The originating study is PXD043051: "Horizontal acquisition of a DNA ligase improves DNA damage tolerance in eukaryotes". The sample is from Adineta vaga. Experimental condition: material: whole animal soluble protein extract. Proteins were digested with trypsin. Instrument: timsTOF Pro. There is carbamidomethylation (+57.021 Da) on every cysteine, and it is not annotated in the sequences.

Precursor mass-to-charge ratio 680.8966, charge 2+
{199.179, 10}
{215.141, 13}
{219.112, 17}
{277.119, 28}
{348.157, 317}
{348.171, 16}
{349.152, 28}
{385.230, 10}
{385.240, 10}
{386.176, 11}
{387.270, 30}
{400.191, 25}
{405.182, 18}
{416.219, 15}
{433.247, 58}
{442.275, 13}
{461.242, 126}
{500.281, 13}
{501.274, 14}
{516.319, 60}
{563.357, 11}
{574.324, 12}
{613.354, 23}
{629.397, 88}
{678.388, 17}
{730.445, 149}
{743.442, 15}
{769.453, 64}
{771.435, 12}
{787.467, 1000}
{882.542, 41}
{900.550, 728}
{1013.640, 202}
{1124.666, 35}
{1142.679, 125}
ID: AFELIGTLEVIR
ID confidence: 50%
Other possibilities: AFEIIGTLEVIR 50%
I/L variants: identical fragment masses.
Matched peaks, taking the likeliest candidate:
787.467  y7
900.550  y8
348.157  b3
1013.640  y9
730.445  y6
461.242  b4
1142.679  y10
629.397  y5
769.453  y7-H2O
516.319  y4
433.247  a4
882.542  y8-H2O
1124.666  y10-H2O
387.270  y3
277.119  int FE
219.112  b2
215.141  int TL
574.324  b5
385.230  y7-H2O++